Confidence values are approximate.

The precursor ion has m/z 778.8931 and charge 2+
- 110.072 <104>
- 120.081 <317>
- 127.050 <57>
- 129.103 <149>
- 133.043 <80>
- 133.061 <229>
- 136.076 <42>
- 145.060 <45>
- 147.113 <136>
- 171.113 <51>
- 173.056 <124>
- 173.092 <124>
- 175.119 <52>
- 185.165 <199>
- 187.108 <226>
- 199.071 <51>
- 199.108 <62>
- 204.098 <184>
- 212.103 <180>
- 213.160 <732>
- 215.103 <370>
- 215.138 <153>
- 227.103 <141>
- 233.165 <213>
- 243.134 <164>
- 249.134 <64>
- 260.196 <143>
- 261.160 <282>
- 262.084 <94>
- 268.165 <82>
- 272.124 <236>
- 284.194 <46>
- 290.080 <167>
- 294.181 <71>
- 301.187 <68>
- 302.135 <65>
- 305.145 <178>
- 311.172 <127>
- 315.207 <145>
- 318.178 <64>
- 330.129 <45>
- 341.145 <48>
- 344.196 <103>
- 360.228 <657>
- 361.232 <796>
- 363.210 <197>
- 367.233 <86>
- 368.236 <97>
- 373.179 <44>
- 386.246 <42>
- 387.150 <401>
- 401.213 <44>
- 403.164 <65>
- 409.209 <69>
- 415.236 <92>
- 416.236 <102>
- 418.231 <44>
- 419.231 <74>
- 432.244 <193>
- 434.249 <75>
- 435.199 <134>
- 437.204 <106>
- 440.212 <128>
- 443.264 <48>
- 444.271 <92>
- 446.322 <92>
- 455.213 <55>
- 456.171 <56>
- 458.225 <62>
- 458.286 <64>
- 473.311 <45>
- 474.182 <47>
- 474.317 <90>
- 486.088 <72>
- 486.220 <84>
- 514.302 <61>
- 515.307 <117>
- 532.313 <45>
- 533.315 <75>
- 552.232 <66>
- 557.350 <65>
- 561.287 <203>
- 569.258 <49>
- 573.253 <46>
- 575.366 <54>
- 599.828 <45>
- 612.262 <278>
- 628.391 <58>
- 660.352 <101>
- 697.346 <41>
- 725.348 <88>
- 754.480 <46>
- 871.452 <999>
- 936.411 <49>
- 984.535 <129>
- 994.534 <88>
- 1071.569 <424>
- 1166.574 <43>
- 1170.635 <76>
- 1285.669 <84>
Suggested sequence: GDVDVSLPNVEGDLK
Match confidence: very high
Molecular formula: C66H109N17O26
Calculated mass: 1555.7730 Da
Mass error: -0.8 ppm
Share of listed intensity explained: 31%
Bond coverage: 11 of 14
Neutral mass: 1555.772 Da
Order not fixed by the main ion series: G1-D2, P8-N9, G12-D13
Ion assignments:
129.10  y1-H2O
145.06  a2
147.11  y1
173.06  b2
260.20  y2
272.12  b3
302.14  int(DVS)
311.17  int(PNV)
330.13  int(DVD)
387.15  b4
432.24  y4
440.21  int(PNVE)
458.23  a5
486.22  b5
561.29  y5
573.25  b6
612.26  int(PNVEGD)
660.35  y6
871.45  y8
984.54  y9
1071.57  y10
1170.64  y11
1285.67  y12

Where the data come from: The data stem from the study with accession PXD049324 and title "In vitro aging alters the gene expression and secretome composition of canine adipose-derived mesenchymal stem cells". The sample was prepared from Canis lupus familiaris. Sample conditions: strain: adipose-derived mesenchymal stem cells; material: secretome (conditioned culture medium); health: healthy donor; medium: serum-free DMEM low glucose, 48 h; extract: TCA/deoxycholate protein precipitation, trypsin digest. The digest was prepared with trypsin. Acquired on Q Exactive Plus.